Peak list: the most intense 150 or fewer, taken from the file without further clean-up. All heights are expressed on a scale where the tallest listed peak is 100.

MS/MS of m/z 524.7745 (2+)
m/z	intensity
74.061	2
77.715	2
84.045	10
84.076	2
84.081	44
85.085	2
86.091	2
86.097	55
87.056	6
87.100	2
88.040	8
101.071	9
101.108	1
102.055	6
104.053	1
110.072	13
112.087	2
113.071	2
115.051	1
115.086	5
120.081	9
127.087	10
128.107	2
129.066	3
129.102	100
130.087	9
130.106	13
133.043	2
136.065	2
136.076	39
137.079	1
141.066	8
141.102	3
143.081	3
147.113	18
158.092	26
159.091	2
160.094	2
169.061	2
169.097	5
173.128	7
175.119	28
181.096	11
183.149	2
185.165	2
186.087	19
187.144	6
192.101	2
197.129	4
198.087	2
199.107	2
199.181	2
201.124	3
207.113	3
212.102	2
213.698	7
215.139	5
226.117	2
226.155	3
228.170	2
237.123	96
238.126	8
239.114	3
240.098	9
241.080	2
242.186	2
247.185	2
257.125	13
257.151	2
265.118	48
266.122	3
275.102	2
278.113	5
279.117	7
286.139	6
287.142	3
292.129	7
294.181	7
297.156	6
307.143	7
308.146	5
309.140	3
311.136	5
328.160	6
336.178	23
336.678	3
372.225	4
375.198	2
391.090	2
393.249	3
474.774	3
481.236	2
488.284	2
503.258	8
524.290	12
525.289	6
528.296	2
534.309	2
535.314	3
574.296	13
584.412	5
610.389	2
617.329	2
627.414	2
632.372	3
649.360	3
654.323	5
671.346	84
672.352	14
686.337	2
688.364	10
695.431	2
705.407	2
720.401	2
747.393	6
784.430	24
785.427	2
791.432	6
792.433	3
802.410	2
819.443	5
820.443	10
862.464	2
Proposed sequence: TYLPAQAER (prob. 99%)
Elemental formula: C46H73N13O15 | Share of listed intensity explained: 48% | Bond coverage: 6 of 8 | Source protein: Arb2 domain-containing protein (DPMN_110019, A0A9D4KBD3) | Protein's organism: Dreissena polymorpha | Neutral mass: 1047.534 Da | Order not shown by the fragments: T1-Y2, A7-E8
Peaks accounted for:
- y1, 175.119
- y3, 375.198
- y4, 503.258
- y5, 574.296
- y6, 671.346
- y6++, 336.178
- y7, 784.430
- b2, 265.118
- y1-NH3, 158.092
- y6-NH3, 654.323
- a1, 74.061
- a2, 237.123
- int. PA-CO, 141.102
- int. PA, 169.097
- int. PAQ, 297.156
- E-H2O immonium, 84.045
- L/I immonium, 86.097
- Q immonium, 101.071
- E immonium, 102.055
- R-NH3 immonium, 112.087
- Y immonium, 136.076
- L/I immonium 13C, 87.100
- Y immonium 13C, 137.079
- a2 13C, 238.126
- b2 13C, 266.122
- y6++ 13C, 336.678
- y6 13C, 672.352
- y7 13C, 785.427

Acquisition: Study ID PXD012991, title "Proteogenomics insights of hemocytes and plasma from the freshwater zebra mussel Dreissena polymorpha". Origin (species): Dreissena polymorpha. Enzymatic digestion was performed using trypsin. Mass spectrometer used: Q Exactive.